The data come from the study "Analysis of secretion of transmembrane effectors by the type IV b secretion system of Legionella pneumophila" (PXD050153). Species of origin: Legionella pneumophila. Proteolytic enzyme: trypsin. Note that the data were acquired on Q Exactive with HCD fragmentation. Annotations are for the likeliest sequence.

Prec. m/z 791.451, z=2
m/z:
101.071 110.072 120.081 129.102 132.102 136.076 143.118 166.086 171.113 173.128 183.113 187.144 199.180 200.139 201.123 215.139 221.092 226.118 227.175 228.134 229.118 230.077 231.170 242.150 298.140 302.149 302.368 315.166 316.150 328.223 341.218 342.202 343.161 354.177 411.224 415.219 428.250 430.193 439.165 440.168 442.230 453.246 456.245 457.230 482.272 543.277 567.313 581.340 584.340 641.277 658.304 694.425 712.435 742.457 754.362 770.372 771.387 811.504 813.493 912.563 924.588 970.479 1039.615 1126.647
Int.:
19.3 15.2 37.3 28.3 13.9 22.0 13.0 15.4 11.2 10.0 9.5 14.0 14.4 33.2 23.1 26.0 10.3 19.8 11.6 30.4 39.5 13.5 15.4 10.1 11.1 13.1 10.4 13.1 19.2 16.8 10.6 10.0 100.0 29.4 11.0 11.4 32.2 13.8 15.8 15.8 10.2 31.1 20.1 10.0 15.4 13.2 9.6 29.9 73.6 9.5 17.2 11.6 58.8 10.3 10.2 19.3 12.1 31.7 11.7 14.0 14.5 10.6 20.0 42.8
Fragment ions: 101.071 [Imm-Q], 132.102 [y1], 200.139 [int NL-CO], 201.123 [a2], 226.118 [int PQ], 228.134 [int NL], 229.118 [b2], 230.077 [int DN], 231.170 [y2], 298.140 [int LSD-H2O], 315.166 [a3], 316.150 [int LSD], 341.218 [y3-H2O], 342.202 [y3-NH3], 343.161 [b3], 354.177 [int PQQ], 415.219 [int SDIV], 428.250 [a4], 430.193 [int DNLS], 453.246 [int PQQV], 456.245 [b4], 482.272 [int KPQQ], 543.277 [b5], 567.313 [y5-NH3], 584.340 [y5], 641.277 [b6-NH3], 658.304 [b6], 712.435 [y6], 754.362 [b7-NH3], 771.387 [b7], 811.504 [y7], 924.588 [y8], 1039.615 [y9], 1126.647 [y10]
First choice: LDNLSDIVKPQQVI
P(correct): 0.45
Not ruled out: LDNLSDIVKPQQVL, probability 0.45
Neutral mass: 1580.887 Da